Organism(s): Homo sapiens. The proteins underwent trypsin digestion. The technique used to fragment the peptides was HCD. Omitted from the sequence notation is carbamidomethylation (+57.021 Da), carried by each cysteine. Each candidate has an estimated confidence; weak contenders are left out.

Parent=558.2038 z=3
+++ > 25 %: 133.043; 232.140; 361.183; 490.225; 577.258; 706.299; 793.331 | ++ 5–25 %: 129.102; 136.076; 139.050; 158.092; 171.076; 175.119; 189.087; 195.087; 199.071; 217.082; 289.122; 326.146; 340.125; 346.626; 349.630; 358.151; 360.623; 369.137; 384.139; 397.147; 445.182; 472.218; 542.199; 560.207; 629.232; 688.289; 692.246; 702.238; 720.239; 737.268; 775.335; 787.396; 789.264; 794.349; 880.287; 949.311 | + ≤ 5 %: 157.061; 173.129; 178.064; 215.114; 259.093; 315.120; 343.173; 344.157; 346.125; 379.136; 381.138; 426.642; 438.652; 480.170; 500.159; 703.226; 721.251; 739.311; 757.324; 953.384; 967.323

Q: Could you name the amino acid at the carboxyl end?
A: Arginine [R].

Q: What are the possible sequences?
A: YGHSDCCSQ[+0.9840]SEEGR - 99%

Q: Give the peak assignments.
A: y5+ = 577.26, y6+ = 706.30, y3+ = 361.18, y2+ = 232.14, y7+ = 793.33, imm C(cam) = 133.04, y4+ = 490.23, y6-H2O+ = 688.29, imm Y = 136.08, internal SQ[+0.9840] = 217.08, b6+ = 720.24, b3+ = 358.15, b5+ = 560.21, internal SQ[+0.9840]-CO = 189.09, internal SQ[+0.9840]-H2O = 199.07, b5-H2O+ = 542.20, y1+ = 175.12, a6+ = 692.25, internal GHSD = 397.15, b4+ = 445.18, b6++ = 360.62, internal HSD = 340.13, y1-NH3+ = 158.09, y4-H2O+ = 472.22, internal GH = 195.09, y2-NH3+ = 215.11, y3-NH3+ = 344.16, y3-H2O+ = 343.17, internal Q[+0.9840]SE = 346.13, internal EE = 259.09, internal HSDC = 500.16

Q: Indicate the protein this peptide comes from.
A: Alpha-fetoprotein (AFP, P02771), residues 108 to 121.

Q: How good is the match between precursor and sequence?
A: A theoretical m/z of 558.2036 puts the error at +0.4 ppm.